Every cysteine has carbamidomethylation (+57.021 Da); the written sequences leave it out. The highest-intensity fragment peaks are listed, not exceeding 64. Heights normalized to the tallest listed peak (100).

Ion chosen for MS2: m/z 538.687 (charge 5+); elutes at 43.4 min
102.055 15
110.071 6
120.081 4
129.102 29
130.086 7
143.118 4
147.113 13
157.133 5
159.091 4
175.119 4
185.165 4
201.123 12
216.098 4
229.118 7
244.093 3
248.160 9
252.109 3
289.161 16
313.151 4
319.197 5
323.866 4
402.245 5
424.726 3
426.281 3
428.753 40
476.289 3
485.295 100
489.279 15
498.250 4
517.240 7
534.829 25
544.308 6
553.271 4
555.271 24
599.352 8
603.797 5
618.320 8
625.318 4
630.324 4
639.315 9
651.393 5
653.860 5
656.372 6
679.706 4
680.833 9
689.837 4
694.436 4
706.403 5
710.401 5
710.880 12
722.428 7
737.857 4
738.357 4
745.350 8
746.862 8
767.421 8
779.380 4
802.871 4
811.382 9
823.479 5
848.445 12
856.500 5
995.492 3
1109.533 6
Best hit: SDKWIDIHNPATNEVIGRVPQATK
Reliability: secure, 99%
Matched intensity: 76%
Taxon: Homo sapiens
Measured neutral mass: 2688.399 Da
Order not fixed by the main ion series: S1-W4, I7-H8, G17-V19, P20-Q21
Assigned peaks: 485.30: y9++, 428.75: y8++, 129.10: y1-H2O, 534.83: y10++, 555.27: b9++, 102.06: immonium E, 147.11: y1, 848.45: b23+++, 201.12: int. ID-CO, 248.16: y2, 639.32: b11++, 680.83: b12-H2O++, 811.38: b14++, 599.35: y11++, 746.86: b13++, 745.35: b6, 130.09: y1-NH3, 517.24: b4, 229.12: int. ID, 1109.53: b9, 110.07: immonium H, 656.37: y12++, 544.31: y5, 856.50: y8, 319.20: y3, 603.80: b10++, 738.36: b13-H2O++ M+1, 630.32: b5, 498.25: b8++, 313.15: b3-H2O, 737.86: b13-H2O++, 802.87: b14-NH3++, 216.10: int. TN, 159.09: immonium W, 323.87: y9+++, 689.84: b12++, 476.29: y9-H2O++, 252.11: int. HN, 995.49: b8, 426.28: int. VIGR, 244.09: int. NE

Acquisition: The origin of the sample is Homo sapiens. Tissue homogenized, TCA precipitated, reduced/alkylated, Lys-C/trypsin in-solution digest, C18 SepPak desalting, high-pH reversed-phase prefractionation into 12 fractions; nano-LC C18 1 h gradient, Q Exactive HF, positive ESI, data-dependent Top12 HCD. Experimental condition: material: right atrium biopsy; clinical group: mitral valve regurgitation; fraction: 3. Peptides were generated by digestion with trypsin. Precursor fragmentation: HCD.